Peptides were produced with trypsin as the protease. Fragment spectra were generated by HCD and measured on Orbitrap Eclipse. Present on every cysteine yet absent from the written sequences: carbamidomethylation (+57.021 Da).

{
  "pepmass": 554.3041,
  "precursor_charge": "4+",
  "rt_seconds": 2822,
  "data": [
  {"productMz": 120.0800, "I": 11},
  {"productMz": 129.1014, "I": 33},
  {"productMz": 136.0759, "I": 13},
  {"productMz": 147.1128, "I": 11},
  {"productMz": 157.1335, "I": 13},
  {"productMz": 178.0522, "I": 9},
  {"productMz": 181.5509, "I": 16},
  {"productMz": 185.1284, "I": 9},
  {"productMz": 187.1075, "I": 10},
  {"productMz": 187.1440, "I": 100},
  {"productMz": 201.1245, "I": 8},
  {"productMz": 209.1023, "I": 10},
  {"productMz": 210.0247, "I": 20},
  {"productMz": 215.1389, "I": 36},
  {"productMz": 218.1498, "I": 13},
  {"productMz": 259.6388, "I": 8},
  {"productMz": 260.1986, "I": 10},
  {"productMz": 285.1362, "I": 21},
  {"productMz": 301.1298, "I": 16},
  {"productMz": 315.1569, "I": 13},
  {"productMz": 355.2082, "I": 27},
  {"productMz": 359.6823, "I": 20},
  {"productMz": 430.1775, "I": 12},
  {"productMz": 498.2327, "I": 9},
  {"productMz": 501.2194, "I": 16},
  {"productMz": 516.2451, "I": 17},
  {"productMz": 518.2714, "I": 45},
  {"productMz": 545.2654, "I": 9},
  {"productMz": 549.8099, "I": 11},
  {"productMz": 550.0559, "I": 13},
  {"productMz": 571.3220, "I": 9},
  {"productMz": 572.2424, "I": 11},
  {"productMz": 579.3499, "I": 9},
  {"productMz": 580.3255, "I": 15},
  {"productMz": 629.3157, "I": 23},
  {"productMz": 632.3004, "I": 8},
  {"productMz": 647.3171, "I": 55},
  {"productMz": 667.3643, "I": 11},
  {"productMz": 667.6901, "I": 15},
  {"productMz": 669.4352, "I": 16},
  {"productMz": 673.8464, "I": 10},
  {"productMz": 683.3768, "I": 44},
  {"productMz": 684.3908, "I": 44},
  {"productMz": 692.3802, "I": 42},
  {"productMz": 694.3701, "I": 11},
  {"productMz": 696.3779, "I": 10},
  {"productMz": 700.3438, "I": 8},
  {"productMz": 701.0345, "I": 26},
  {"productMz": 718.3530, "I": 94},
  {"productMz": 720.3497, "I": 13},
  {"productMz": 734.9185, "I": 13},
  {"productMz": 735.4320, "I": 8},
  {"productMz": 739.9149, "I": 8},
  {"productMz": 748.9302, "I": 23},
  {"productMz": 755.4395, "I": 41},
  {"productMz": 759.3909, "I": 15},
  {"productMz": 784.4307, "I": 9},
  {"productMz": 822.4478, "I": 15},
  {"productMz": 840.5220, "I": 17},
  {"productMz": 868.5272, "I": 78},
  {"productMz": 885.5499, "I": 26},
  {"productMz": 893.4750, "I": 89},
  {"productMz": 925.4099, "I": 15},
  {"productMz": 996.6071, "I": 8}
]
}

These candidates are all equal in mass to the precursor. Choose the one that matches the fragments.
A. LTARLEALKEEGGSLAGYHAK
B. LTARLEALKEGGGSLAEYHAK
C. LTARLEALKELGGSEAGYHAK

B, i.e. LTARLEALKEGGGSLAEYHAK.

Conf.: 99%
Identified fragments:
147.1128,y1+ +K
218.1498,y2+ +A
355.2082,y3+ +H
518.2714,y4+ +Y
259.6388,y4++
647.3171,y5+ +E
718.3530,y6+ +A
359.6823,y6++
545.2654,y11++
673.8464,y13++ +KE
667.3643,y19+++
701.0345,y20+++ +T
215.1389,b2+ +LT
684.3908,b6+
755.4395,b7+ +A
868.5272,b8+ +L
996.6071,b9+ +K
692.3802,b14++
748.9302,b15++ +L
784.4307,b16++ +A
129.1014,y1-H2O+
201.1245,y2-NH3+
629.3157,y5-H2O+
315.1569,y5-H2O++
700.3438,y6-H2O+
683.3768,b14-H2O++
739.9149,b15-H2O++
187.1440,a2+
549.8099,prec-H2O++++
550.0559,prec-NH3++++
157.1335,AL-CO internal
185.1284,AL internal
209.1023,HA internal
301.1298,YH internal
136.0759,imm Y